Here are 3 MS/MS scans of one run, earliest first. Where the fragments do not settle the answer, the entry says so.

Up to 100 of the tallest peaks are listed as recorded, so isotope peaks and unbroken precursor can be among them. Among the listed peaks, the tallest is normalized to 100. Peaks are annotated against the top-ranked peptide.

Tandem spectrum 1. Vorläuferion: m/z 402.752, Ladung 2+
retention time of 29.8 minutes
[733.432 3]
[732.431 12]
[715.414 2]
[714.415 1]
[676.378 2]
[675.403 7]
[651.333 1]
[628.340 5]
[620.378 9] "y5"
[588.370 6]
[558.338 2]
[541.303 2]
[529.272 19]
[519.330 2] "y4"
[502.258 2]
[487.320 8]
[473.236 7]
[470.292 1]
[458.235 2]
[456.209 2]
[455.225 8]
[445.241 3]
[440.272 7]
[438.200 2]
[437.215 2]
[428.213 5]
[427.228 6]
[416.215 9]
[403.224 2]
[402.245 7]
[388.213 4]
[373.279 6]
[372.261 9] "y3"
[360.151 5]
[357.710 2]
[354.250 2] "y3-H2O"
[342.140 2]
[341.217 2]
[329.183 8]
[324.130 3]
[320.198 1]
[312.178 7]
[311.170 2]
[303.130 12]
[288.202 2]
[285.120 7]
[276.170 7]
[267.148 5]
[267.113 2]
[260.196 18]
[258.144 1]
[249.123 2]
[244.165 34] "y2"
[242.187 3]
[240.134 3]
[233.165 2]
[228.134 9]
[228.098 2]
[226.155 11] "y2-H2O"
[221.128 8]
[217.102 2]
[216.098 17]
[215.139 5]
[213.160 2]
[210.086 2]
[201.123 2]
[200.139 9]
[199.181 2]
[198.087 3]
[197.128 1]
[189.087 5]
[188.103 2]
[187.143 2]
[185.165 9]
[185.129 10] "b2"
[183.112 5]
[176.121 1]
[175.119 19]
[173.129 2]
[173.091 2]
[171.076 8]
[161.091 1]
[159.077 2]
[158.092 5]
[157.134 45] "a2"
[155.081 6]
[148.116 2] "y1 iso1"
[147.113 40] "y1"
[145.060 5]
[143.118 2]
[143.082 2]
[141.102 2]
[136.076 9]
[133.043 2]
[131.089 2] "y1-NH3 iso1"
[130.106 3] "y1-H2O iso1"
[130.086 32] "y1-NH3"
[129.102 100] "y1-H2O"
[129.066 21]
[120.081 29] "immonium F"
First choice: ALTFKPK
Confidence: fair, 75%
Neutral mass: 803.489 Da

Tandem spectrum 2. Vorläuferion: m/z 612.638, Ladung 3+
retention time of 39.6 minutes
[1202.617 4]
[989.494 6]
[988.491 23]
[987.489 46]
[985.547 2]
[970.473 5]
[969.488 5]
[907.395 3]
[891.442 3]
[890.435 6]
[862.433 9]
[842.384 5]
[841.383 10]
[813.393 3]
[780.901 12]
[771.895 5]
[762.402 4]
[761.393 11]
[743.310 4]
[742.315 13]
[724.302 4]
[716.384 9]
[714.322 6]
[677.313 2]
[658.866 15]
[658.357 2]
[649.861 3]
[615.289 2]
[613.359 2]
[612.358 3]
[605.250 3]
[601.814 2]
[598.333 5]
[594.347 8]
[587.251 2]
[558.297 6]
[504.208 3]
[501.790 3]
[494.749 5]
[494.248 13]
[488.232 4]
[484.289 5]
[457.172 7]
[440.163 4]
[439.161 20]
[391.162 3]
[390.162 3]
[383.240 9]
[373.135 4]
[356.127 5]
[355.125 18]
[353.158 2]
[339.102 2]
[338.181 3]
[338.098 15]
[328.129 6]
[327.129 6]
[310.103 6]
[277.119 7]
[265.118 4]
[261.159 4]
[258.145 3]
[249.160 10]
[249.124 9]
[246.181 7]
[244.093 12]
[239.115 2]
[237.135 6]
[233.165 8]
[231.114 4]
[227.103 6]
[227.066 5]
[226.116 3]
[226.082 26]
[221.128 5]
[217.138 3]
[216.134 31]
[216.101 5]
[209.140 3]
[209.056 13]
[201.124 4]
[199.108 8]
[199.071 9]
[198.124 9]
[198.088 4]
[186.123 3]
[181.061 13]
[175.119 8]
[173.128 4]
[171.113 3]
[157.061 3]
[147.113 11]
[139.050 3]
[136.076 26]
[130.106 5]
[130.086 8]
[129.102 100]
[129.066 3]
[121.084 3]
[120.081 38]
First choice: unassigned
Neutral mass: 1834.892 Da

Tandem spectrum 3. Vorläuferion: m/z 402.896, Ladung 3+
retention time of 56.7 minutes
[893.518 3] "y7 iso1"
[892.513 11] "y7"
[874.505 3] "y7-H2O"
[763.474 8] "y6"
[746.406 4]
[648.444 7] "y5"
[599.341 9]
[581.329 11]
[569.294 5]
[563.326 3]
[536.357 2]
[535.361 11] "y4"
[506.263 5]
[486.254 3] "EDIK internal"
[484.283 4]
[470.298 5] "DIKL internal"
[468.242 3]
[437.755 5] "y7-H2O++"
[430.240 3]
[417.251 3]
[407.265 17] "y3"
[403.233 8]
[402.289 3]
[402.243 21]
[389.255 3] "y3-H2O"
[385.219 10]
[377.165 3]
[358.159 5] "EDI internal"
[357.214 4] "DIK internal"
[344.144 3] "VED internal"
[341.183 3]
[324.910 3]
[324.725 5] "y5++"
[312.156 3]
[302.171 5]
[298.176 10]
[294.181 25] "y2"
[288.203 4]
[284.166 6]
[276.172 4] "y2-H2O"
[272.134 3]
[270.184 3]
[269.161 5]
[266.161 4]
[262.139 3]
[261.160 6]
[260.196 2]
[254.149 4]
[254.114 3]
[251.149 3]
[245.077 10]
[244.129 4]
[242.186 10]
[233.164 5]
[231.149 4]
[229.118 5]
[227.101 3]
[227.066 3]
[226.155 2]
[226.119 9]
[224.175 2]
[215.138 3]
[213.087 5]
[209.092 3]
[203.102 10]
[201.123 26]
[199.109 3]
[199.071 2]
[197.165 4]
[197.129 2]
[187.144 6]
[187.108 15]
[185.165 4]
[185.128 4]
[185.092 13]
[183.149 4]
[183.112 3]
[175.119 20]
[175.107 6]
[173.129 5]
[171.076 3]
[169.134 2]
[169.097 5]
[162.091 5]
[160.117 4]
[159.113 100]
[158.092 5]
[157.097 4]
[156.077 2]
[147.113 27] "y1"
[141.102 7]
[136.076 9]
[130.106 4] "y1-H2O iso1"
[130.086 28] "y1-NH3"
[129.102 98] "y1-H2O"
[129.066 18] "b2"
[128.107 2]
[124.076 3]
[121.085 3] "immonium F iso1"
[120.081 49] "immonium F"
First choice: GASVEDIKLFK
Confidence: firm, 99%
Modifications: none
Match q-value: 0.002
Neutral mass: 1205.666 Da

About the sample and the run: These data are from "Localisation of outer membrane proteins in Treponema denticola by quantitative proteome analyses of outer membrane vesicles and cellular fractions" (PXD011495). The origin of the sample is Treponema denticola ATCC 35405. Sample conditions: strain: ATCC 35405. The protease here was trypsin. For these measurements the instrument was Q Exactive.